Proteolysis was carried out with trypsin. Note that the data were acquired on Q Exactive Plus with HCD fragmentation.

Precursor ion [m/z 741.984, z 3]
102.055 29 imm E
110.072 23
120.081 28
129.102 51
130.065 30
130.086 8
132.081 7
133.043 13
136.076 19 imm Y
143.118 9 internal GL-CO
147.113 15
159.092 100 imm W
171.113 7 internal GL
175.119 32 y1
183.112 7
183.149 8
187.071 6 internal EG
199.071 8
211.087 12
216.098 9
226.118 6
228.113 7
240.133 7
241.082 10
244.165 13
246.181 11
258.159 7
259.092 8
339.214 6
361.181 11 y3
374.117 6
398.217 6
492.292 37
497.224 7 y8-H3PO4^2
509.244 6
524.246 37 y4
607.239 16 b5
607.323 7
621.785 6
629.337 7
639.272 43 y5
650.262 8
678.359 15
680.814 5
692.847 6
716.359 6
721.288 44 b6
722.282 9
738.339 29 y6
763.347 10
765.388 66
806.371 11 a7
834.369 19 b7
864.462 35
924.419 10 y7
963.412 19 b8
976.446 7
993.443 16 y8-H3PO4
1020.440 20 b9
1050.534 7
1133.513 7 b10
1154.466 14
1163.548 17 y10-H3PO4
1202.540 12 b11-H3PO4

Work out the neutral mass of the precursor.
2222.930 Da, calculated as (m/z − 1.00728) × 3.

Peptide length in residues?
Number of residues: 18.

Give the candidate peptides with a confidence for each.
RGDYDNLEGLS[Phospho]WVDYGER (99%)

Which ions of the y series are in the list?
y1, y3, y4, y5, y6 and y7.

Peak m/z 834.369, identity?
The signal at m/z 834.369 is annotated b7: the first 7 residues (RGDYDNL), charge 1+.

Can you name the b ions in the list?
b5, b6, b7, b8, b9 and b10.